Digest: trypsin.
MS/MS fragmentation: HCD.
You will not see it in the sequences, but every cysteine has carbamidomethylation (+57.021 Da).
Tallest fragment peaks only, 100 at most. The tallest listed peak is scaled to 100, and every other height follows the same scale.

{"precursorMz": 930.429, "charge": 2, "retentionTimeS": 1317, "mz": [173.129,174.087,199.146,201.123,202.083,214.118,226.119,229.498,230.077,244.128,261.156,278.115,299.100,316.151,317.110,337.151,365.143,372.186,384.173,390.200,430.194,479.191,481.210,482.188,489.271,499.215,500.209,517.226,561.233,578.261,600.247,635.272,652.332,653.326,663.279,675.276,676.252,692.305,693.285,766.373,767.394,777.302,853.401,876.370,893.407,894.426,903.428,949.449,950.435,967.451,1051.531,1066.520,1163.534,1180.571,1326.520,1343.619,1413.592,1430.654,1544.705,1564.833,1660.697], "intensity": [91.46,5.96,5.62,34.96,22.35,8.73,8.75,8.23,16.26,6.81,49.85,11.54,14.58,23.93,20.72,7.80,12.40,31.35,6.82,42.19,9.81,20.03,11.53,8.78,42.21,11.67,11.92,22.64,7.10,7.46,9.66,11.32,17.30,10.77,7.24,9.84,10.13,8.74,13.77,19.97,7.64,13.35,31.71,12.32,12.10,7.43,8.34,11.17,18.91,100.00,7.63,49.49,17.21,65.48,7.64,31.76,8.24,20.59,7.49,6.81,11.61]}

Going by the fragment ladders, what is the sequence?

The 2+ precursor ion, m/z 930.429, has neutral mass 1858.843 Da.

Start at 19.018 (water plus a proton) and follow the y series from the C-terminus:
y2 261.156: +242.138 = a gap that could be E + L/I, or K + N
y3 390.200: +129.044 = E
y4 489.271: +99.071 = V
y5 652.332: +163.061 = Y
y6 766.373: +114.041 = N
y7 853.401: +87.028 = S
y8 967.451: +114.050 = N
y9 1066.520: +99.069 = V
y10 1180.571: +114.051 = N
y11 1343.619: +163.048 = Y
y12 1430.654: +87.035 = S
y13 1544.705: +114.051 = N
What remains between the final y ion and the whole peptide (MH+)? 315.15 = an open gap

Starting from a proton (1.007), the b series reads from the N-terminus:
b2 201.123: +200.116 = a gap that could be L/I + S, or T + V
b3 316.151: +115.028 = D
b4 430.194: +114.043 = N
b5 517.226: +87.032 = S
b(n) 893.407: +376.181 = an open gap

What the steps support is {200.116}DNSYNVNSNYVE{242.138}; they leave the rest open.

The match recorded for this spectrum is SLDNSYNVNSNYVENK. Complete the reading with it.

Gap 200.116 -> SL (200.116)
Gap 242.138 -> NK (242.138)
Total: 1858.833 Da calculated, 1858.843 Da from the precursor.

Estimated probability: 99%
Ions assigned: [(173.129, "a2"), (174.087, "int. NS-CO"), (201.123, "b2"), (202.083, "int. NS"), (214.118, "int. NV"), (230.077, "int. DN"), (244.128, "y2-NH3"), (261.156, "y2"), (278.115, "int. YN"), (299.100, "int. DNS-H2O"), (316.151, "b3"), (317.110, "int. DNS"), (372.186, "y3-H2O"), (390.200, "y3"), (430.194, "b4"), (479.191, "int. NSYN"), (489.271, "y4"), (499.215, "b5-H2O"), (517.226, "b5"), (652.332, "y5"), (766.373, "y6"), (777.302, "b7-NH3"), (853.401, "y7"), (876.370, "b8-NH3"), (893.407, "b8"), (949.449, "y8-H2O"), (967.451, "y8"), (1066.520, "y9"), (1163.534, "y10-NH3"), (1180.571, "y10"), (1343.619, "y11"), (1430.654, "y12"), (1544.705, "y13")]